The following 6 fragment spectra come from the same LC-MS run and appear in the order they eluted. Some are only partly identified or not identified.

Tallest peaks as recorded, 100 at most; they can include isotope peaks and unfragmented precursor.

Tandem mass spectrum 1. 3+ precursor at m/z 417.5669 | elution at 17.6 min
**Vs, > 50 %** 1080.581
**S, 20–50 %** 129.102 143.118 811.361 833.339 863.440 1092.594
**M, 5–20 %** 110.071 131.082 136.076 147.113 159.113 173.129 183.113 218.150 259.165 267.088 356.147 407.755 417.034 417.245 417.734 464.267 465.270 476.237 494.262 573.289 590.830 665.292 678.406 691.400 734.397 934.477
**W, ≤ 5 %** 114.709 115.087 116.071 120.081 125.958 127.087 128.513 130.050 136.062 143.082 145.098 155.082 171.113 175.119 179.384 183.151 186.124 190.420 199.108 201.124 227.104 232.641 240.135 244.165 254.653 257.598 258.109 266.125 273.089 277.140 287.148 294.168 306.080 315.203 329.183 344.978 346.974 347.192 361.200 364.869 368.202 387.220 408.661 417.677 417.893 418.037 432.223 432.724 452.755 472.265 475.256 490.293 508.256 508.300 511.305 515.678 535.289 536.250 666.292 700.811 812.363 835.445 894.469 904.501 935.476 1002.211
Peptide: AVHRITPEEAK - very strong, 99%
Elemental formula: C54H91N17O17; Organism: Homo sapiens; Observed mass: 1249.679 Da
Interpreted peaks:
m/z 110.071: immonium H
m/z 129.102: y1-18
m/z 143.118: a2
m/z 147.113: y1
m/z 171.113: b2
m/z 201.124: y2-17
m/z 218.150: y2
m/z 232.641: b4^2
m/z 287.148: y5^2
m/z 329.183: y3-18
m/z 347.192: y3
m/z 356.147: internal PEE
m/z 452.755: b8^2
m/z 472.265: y8^2
m/z 476.237: y4
m/z 508.300: internal HRIT
m/z 573.289: y5
m/z 678.406: b6
m/z 904.501: b8
m/z 1080.581: y9

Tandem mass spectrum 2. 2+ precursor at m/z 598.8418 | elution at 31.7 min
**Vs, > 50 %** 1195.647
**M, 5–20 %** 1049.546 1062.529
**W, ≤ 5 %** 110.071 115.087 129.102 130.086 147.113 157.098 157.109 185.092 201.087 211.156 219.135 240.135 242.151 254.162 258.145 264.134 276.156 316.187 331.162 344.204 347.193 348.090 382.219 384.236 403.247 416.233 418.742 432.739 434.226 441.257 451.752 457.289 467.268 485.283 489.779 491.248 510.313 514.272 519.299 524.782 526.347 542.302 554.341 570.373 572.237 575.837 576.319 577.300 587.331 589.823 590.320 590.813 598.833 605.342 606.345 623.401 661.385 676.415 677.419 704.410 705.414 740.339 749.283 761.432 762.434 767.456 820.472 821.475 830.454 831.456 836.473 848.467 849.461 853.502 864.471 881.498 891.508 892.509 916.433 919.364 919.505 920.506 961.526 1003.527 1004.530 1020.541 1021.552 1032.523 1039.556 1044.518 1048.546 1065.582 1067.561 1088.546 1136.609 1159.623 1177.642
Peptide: RPQKISGNPSL - weak, 60%; alternatively none of these - weak, 40%
Observed mass: 1195.669 Da
Interpreted peaks:
m/z 219.135: y2
m/z 254.162: b2
m/z 316.187: y3
m/z 382.219: b3
m/z 384.236: b7^2
m/z 432.739: b8-17^2
m/z 441.257: b8^2
m/z 489.779: b9^2
m/z 510.313: b4
m/z 524.782: b10-17^2
m/z 590.320: precursor-17^2
m/z 623.401: b5
m/z 767.456: b7
m/z 853.502: a8
m/z 864.471: b8-17
m/z 881.498: b8
m/z 961.526: b9-17
m/z 1048.546: b10-17
m/z 1065.582: b10
Probably co-isolated: RVFTTVGSAEK [z=2] - y1 147.113, y2 276.156, y3 347.193, b3 403.247, y4 434.226, y5 491.248, b5 605.342, b6 704.410, b7 761.432, b8 848.467, b9 919.505

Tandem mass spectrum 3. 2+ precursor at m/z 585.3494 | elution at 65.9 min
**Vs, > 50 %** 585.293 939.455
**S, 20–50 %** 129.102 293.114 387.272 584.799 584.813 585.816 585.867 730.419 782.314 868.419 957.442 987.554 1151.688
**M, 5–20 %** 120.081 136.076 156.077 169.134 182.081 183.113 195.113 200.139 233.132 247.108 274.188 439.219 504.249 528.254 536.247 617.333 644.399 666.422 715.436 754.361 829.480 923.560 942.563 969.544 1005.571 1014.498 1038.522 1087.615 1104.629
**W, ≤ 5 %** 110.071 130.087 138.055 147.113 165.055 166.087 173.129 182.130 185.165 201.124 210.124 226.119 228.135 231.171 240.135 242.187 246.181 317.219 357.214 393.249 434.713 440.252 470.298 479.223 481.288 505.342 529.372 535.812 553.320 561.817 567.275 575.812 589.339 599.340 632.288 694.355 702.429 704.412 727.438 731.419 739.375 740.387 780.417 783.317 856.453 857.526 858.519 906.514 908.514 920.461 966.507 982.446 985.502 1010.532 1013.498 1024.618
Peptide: QVLNADAIVVK - strong, 90%
Elemental formula: C52H92N14O16; Organism: Homo sapiens; Observed mass: 1168.684 Da
Interpreted peaks:
m/z 129.102: y1-18
m/z 130.087: y1-17
m/z 147.113: y1
m/z 200.139: a2
m/z 210.124: b2-18
m/z 228.135: b2
m/z 246.181: y2
m/z 529.372: y5
m/z 644.399: y6
m/z 694.355: b7-18
m/z 715.436: y7
m/z 829.480: y8
m/z 906.514: b9-18
m/z 942.563: y9
m/z 1005.571: b10-18
Probably co-isolated: M[Oxidation]LKDIIKEY [z=2] - y1 182.081, y3 439.219, b4 504.249, b5 617.333, b6 730.419, y6 780.417, b7 858.519, y7 908.514, b8 987.554

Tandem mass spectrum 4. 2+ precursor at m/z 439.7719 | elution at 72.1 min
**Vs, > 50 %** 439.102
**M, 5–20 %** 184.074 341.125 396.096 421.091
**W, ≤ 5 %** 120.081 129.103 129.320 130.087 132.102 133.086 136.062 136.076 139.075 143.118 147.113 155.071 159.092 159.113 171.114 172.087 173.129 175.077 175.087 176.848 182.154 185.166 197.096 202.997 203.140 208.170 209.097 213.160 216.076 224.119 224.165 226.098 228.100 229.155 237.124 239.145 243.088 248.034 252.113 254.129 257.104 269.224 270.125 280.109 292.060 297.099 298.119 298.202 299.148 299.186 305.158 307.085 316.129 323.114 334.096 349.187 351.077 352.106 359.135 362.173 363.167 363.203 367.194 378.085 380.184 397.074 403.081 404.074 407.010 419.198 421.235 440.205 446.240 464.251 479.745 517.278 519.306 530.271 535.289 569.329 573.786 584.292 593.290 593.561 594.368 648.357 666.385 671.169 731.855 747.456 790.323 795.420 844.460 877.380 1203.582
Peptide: LVPPPATAL - strong, 85%; alternatively none of these - very weak, 15%
Elemental formula: C42H71N9O11; Organism: Homo sapiens; Observed mass: 877.529 Da
Interpreted peaks:
m/z 132.102: y1
m/z 185.166: a2
m/z 203.140: y2
m/z 213.160: b2
m/z 569.329: y6
m/z 666.385: y7

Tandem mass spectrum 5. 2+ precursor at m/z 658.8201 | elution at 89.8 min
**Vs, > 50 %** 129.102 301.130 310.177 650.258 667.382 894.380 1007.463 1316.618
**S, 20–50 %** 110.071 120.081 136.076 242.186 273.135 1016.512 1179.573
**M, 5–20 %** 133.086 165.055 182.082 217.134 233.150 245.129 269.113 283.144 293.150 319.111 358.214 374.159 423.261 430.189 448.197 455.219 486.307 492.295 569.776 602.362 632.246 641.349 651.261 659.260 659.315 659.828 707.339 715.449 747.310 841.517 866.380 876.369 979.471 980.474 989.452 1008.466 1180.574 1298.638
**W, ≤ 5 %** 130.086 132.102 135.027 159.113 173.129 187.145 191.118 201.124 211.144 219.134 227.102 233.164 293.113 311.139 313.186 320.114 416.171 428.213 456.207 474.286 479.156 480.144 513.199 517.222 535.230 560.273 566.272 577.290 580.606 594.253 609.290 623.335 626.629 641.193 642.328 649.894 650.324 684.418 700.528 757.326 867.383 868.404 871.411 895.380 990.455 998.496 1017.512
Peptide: HYFSDPFLKY - very strong, 99%
Elemental formula: C66H85N13O16; Organism: Homo sapiens; Observed mass: 1315.626 Da
Interpreted peaks:
m/z 110.071: immonium H
m/z 120.081: immonium F
m/z 136.076: immonium Y
m/z 182.082: y1
m/z 217.134: internal PF-28
m/z 242.186: internal LK
m/z 245.129: internal PF
m/z 273.135: a2
m/z 283.144: internal YF-28
m/z 293.150: y2-17
m/z 301.130: b2
m/z 310.177: y2
m/z 311.139: internal YF
m/z 358.214: internal PFL
m/z 374.159: b6^2
m/z 423.261: y3
m/z 430.189: b3-18
m/z 448.197: b3
m/z 486.307: internal PFLK
m/z 513.199: internal YFSD
m/z 517.222: b4-18
m/z 535.230: b4
m/z 632.246: b5-18
m/z 650.258: b5
m/z 651.261: b5 13C
m/z 667.382: y5
m/z 747.310: b6
m/z 866.380: a7
m/z 867.383: a7 13C
m/z 876.369: b7-18
m/z 894.380: b7
m/z 895.380: b7 13C
m/z 979.471: a8
m/z 980.474: a8 13C
m/z 989.452: b8-18
m/z 990.455: b8-18 13C
m/z 998.496: y8-18
m/z 1007.463: b8
m/z 1008.466: b8 13C
m/z 1016.512: y8
m/z 1017.512: y8 13C
m/z 1179.573: y9
m/z 1180.574: y9 13C

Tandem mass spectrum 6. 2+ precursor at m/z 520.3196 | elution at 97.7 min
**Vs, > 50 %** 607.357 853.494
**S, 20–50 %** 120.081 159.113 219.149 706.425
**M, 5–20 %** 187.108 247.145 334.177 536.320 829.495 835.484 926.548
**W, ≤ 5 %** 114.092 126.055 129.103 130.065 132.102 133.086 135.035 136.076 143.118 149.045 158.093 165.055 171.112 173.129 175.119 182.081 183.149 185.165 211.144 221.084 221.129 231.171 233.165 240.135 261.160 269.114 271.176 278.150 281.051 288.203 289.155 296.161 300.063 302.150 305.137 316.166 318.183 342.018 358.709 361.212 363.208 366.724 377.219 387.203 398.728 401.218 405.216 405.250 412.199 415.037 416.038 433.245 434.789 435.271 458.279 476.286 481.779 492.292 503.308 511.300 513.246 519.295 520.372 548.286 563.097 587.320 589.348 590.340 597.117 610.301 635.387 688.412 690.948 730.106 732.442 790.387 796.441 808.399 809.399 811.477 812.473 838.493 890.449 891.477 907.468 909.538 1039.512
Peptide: IPPPIFSRL - strong, 90%
Elemental formula: C51H82N12O11; Organism: Homo sapiens; Observed mass: 1038.625 Da
Interpreted peaks:
m/z 114.092: y1-18
m/z 120.081: immonium F
m/z 132.102: y1
m/z 183.149: a2
m/z 211.144: b2
m/z 271.176: y2-17
m/z 288.203: y2
m/z 366.724: y6^2
m/z 405.250: b4
m/z 635.387: y5
m/z 732.442: y6
m/z 811.477: y7-18
m/z 812.473: y7-17
m/z 829.495: y7
m/z 926.548: y8
Probably co-isolated: SVFVATFLR [z=2] - y1 175.119, b2 187.108, b3 334.177, b4 433.245, y3 435.271, y4 536.320, y5 607.357, y6 706.425, y7 853.494

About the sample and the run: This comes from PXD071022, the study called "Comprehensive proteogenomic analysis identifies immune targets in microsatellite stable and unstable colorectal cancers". The sample originates from Homo sapiens. HLA class I immunopeptidomics of primary colorectal tumours was combined with matched RNA-seq. The aim was to find tumour-associated and aberrantly expressed tumour-specific antigens, and to test whether microsatellite-stable tumours are antigen poor compared with microsatellite-unstable ones. Each tumour gave one immunoprecipitation, injected twice. Frozen tumour tissue was homogenised and lysed in CHAPS. MHC I complexes were immunoprecipitated with W6/32, eluted with acid and peptides desalted on C18 stage tips. Runs used a nanoLC Aurora 25 cm C18 column with a 106 min gradient on an Orbitrap Ascend in DDA mode. Sample details: material: primary tumor tissue (colon); clinical group: colorectal adenocarcinoma; extract: HLA class I peptides (W6/32 immunoprecipitation). Enzyme: none (no digestion step). Which instrument? Orbitrap Ascend.